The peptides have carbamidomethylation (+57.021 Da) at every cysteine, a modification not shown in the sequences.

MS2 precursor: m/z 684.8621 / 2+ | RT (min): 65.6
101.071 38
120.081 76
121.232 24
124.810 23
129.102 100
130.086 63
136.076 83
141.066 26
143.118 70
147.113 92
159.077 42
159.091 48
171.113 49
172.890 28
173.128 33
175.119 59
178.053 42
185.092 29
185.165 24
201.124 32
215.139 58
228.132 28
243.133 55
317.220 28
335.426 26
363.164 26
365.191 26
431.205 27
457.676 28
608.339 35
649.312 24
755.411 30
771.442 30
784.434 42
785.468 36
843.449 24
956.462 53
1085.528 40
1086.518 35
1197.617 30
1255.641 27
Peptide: LGIENSFYQAVK
ID confidence: 0.99
Alternatives: none
Modified residues: none
Precursor error: +0.8 ppm
Matched intensity: 45%
Bonds covered: 7 of 11
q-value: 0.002
Protein match: Dynein axonemal heavy chain 6 (DNAH6, Q9C0G6)
Location: 1776-1787
Organism: Homo sapiens
Order not fixed by the main ion series: E4-S6, Y8-Q9, A10-V11
Fragment matches:
101.071 38 imm Q
120.081 76 imm F
121.232 24 unassigned
124.810 23 unassigned
129.102 100 y1-H2O
130.086 63 y1-NH3
136.076 83 imm Y
141.066 26 unassigned
143.118 70 a2
147.113 92 y1
159.077 42 unassigned
159.091 48 unassigned
171.113 49 b2
172.890 28 unassigned
173.128 33 unassigned
175.119 59 unassigned
178.053 42 unassigned
185.092 29 unassigned
185.165 24 unassigned
201.124 32 unassigned
215.139 58 unassigned
228.132 28 unassigned
243.133 55 unassigned
317.220 28 y3
335.426 26 unassigned
363.164 26 internal YQA
365.191 26 unassigned
431.205 27 unassigned
457.676 28 unassigned
608.339 35 y5
649.312 24 unassigned
755.411 30 y6
771.442 30 unassigned
784.434 42 unassigned
785.468 36 unassigned
843.449 24 unassigned
956.462 53 unassigned
1085.528 40 y9
1086.518 35 unassigned
1197.617 30 unassigned
1255.641 27 y11

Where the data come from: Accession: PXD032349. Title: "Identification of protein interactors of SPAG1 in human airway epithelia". Biological source: Homo sapiens. Proteolysis: trypsin. Fragmentation: HCD; instrument: Q Exactive HF.